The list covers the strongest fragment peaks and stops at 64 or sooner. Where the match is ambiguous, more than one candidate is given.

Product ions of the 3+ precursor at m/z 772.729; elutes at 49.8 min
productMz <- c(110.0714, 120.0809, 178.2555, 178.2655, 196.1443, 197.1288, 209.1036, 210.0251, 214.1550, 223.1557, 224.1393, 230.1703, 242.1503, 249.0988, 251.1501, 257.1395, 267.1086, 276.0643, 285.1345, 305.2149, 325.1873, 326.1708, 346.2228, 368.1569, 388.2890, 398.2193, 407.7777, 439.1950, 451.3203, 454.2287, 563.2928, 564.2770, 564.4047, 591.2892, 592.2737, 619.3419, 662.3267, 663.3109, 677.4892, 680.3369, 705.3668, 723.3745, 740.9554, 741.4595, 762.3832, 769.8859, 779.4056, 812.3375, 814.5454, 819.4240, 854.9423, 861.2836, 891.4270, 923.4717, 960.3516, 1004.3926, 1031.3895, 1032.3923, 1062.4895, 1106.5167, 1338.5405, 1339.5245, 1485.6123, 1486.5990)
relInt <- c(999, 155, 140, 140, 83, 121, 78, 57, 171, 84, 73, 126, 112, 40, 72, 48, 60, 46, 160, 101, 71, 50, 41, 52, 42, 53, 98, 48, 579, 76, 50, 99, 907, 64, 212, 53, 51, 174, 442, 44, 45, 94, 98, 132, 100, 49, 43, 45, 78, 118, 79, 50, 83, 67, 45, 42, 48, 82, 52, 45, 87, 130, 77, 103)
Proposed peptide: QLTEHAVEGDC[Carbamidomethyl]DFHILK[TMTpro], probability 90%
PTMs: carbamidomethylation on C11 and a TMTpro tag on K17
Theoretical neutral mass: 2315.1541 Da
Matched intensity: 70%
Bonds covered: 7 of 16
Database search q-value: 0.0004
Taxon: Mus musculus
Measured neutral mass: 2315.165 Da
Order not fixed by the main ion series: Q1-L2, T3-A6, E8-F13
Assignments: 110.07 -> Imm-H; 120.08 -> Imm-F; 209.10 -> internal HA; 214.16 -> a2; 223.16 -> internal HI-CO; 224.14 -> b2-H2O; 242.15 -> b2; 249.10 -> internal EH-H2O; 251.15 -> internal HI; 257.14 -> internal FH-CO; 267.11 -> internal EH; 276.06 -> internal DC[Carbamidomethyl]; 285.13 -> internal FH; 305.21 -> intact tag; 325.19 -> b3-H2O; 326.17 -> b3-NH3; 368.16 -> internal TEH; 398.22 -> internal FHI; 407.78 -> y4++; 439.20 -> internal TEHA; 451.32 -> y1; 454.23 -> b4-H2O; 564.40 -> y2; 591.29 -> b5-H2O; 592.27 -> b5-NH3; 662.33 -> b6-H2O; 663.31 -> b6-NH3; 677.49 -> y3; 680.34 -> b6; 762.38 -> b7-NH3; 779.41 -> b7; 814.55 -> y4; 891.43 -> b8-NH3; 1062.49 -> b10-H2O

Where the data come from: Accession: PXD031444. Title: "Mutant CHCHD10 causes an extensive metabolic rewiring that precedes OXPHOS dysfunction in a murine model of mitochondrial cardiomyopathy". The specimen is from Mus musculus. Sample details: material: heart. For digestion, trypsin was used. Note that the data were acquired on Orbitrap Fusion Lumos with HCD fragmentation.